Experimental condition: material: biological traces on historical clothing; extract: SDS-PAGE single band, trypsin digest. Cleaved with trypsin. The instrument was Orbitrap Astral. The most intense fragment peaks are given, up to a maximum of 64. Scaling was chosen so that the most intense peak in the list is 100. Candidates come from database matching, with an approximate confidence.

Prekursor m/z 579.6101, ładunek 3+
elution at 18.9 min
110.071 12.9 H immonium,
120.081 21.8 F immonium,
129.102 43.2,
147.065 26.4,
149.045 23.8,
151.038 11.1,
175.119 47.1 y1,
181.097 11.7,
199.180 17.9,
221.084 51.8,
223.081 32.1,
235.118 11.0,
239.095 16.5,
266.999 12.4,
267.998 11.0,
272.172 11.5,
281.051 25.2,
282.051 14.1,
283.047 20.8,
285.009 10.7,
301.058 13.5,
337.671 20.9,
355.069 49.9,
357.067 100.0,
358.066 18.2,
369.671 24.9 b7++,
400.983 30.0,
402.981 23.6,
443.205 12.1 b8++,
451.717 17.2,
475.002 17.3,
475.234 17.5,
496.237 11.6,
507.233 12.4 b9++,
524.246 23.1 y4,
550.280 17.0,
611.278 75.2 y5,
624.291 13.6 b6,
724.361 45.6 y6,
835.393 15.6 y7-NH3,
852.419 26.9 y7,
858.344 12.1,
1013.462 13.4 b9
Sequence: GGM(+15.99)KPHNFQISSFDR - 0.99
Modified residues: oxidation on M3
Chemical formula: C75H113N23O23S
Calculated mass: 1735.8100 Da
Share of listed intensity explained: 33%
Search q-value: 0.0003
Precursor neutral mass: 1735.808 Da
Order not shown by the fragments: G1-H6, S12-D14